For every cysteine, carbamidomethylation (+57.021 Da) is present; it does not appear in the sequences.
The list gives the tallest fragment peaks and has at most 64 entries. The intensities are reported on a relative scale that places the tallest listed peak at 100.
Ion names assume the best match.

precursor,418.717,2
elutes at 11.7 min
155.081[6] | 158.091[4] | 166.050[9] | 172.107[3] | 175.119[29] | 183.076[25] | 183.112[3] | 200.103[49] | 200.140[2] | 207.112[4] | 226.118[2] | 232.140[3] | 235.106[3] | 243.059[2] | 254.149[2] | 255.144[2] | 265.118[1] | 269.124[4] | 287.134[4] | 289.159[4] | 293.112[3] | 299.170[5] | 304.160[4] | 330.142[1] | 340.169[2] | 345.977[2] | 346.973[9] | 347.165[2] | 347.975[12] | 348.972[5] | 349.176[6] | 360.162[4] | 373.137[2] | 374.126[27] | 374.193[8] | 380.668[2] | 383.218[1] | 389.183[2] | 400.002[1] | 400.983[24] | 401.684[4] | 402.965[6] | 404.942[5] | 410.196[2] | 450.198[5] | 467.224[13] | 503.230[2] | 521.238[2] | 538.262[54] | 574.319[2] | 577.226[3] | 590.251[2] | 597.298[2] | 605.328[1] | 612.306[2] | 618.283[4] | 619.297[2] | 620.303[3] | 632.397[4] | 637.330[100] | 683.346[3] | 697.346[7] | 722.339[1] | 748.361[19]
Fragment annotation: 158.09 is y1-NH3; 172.11 is a2; 175.12 is y1; 183.08 is b2-NH3; 200.10 is b2; 207.11 is internal-AY-CO; 235.11 is internal-AY; 265.12 is internal-YE-CO; 287.13 is y2-NH3; 293.11 is internal-YE; 299.17 is b3; 304.16 is y2; 374.19 is y6-H2O++; 450.20 is y3-NH3; 467.22 is y3; 521.24 is y4-NH3; 538.26 is y4; 620.30 is y5-NH3; 637.33 is y5; 748.36 is y6-NH3
Interpretation: AQVAYER, 99%
PTMs: none
Chemical formula: C36H57N11O12
Calculated monoisotopic mass: 835.4188 Da
Backbone bonds with an ion: 5 of 6
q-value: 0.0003
Order not shown by the fragments: A1-Q2

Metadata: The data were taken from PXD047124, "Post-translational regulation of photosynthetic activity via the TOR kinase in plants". Source species: Nicotiana benthamiana. Sample conditions: material: leaf; treatment: biotin labelling; time: 30 min; extract: streptavidin enrichment of biotinylated proteins. Proteolysis was carried out with trypsin. Which instrument and fragmentation? Q Exactive and HCD.